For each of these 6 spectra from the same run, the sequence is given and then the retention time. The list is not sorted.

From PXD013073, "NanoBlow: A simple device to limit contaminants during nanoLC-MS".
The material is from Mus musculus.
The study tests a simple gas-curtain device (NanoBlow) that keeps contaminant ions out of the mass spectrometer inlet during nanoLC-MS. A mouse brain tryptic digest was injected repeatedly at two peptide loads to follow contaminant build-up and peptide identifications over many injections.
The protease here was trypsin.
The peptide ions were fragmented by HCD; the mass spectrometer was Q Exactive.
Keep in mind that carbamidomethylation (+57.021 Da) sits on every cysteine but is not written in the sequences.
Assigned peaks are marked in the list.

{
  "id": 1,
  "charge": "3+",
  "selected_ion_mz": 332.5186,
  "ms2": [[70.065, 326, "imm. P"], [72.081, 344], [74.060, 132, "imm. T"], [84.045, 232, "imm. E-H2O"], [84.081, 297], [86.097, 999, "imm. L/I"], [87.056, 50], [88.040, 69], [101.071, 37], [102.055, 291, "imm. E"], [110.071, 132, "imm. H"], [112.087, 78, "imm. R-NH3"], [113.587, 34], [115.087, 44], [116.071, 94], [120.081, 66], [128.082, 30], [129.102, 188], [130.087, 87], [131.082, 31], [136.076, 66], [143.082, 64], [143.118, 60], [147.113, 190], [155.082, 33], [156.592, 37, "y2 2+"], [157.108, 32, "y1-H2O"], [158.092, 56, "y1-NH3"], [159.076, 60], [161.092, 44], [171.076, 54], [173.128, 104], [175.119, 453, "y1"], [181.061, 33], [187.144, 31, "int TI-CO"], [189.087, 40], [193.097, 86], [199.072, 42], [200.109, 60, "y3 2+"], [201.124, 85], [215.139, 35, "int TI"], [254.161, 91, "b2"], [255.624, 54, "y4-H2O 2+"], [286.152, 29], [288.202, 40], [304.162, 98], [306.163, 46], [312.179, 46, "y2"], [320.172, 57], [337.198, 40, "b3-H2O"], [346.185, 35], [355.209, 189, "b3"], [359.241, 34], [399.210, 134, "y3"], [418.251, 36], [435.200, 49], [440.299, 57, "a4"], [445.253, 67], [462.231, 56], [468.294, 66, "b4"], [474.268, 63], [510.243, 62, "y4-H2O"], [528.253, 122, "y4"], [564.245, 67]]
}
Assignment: RPTIESHR
How sure: 0.99
Elution time: 10.1 minutes

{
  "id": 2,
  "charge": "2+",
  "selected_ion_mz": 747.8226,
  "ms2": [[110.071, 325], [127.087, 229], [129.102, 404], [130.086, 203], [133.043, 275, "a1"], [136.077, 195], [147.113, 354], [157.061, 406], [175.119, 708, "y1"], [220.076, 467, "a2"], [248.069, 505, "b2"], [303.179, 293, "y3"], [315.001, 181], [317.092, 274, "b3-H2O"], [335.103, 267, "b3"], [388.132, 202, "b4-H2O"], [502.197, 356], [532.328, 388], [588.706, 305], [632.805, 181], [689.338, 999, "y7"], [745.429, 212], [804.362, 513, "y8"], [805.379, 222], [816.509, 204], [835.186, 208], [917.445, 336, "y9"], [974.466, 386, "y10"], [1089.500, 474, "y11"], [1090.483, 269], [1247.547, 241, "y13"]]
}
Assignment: CSSADGLDGPTMGAR
How sure: 0.99
Elution time: 35.1 minutes

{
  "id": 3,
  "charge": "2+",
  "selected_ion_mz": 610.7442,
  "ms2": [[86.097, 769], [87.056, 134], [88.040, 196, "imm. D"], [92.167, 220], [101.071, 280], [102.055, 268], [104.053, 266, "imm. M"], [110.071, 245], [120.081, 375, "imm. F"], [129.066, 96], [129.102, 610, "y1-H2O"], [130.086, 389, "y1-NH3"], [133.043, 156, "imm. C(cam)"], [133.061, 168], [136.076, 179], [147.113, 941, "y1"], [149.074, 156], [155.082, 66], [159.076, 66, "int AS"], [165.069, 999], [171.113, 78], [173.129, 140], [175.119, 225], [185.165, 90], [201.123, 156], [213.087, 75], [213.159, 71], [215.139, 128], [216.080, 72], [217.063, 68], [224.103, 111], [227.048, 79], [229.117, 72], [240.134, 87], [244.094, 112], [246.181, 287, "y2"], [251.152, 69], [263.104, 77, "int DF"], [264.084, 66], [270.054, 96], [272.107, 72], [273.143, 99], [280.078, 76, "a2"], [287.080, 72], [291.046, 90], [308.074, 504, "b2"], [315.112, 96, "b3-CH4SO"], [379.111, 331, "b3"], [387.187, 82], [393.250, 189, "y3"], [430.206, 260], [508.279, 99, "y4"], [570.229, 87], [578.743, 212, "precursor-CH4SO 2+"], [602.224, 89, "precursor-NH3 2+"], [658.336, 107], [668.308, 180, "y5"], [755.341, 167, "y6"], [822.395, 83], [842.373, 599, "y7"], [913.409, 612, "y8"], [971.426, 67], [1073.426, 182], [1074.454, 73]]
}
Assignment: M[+15.9949]CASSCDFVK
How sure: 0.99
Elution time: 33.7 minutes

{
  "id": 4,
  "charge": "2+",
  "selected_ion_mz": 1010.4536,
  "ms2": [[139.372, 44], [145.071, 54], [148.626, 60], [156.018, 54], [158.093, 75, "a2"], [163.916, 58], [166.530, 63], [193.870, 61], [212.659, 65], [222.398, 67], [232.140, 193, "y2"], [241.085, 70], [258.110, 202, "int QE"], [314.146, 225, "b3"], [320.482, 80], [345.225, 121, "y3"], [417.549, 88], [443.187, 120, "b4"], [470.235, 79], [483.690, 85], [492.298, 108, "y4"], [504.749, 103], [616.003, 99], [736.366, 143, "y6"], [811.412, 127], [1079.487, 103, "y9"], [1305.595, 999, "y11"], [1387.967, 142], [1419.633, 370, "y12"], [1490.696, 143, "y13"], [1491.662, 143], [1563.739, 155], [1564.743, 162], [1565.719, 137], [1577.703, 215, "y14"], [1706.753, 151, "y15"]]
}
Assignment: NAQESANPEDEVDEFLGR
How sure: 0.99
Elution time: 73.9 minutes

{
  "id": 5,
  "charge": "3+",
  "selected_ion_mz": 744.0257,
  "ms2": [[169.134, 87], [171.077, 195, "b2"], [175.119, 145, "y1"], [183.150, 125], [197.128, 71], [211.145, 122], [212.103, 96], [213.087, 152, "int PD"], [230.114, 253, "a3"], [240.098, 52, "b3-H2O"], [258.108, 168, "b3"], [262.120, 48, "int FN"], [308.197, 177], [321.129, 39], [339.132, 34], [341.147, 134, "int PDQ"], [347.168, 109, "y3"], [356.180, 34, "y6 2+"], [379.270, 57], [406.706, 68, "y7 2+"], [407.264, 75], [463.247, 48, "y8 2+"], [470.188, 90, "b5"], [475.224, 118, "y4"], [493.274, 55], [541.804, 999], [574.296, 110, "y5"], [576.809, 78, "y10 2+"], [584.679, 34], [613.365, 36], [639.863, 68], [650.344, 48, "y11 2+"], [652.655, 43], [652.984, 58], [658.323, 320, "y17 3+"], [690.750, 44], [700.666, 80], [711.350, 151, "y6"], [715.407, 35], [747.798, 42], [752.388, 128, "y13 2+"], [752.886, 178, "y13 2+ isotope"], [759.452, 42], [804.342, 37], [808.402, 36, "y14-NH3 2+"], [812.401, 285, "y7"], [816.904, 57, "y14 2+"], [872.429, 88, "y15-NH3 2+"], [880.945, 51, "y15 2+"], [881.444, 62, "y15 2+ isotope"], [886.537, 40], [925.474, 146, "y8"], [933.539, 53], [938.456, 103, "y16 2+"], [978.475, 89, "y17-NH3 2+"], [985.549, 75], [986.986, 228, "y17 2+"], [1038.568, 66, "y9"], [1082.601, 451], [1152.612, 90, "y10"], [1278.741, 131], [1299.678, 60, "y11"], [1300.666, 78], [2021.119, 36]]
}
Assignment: [+42.0106]-AGSPDQEGFFNLLTHVQGDR
How sure: 0.99
Elution time: 97.8 minutes

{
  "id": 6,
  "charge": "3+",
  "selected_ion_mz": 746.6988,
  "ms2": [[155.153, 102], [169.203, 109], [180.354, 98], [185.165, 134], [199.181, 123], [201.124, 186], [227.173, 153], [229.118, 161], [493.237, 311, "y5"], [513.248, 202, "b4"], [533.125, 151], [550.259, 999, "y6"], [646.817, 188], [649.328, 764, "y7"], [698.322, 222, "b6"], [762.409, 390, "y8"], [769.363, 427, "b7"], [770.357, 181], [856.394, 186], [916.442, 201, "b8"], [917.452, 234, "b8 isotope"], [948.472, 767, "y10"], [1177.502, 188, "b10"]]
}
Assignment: HDFLGQAFCTLGEIVGSSGSR
How sure: 0.99
Elution time: 104.5 minutes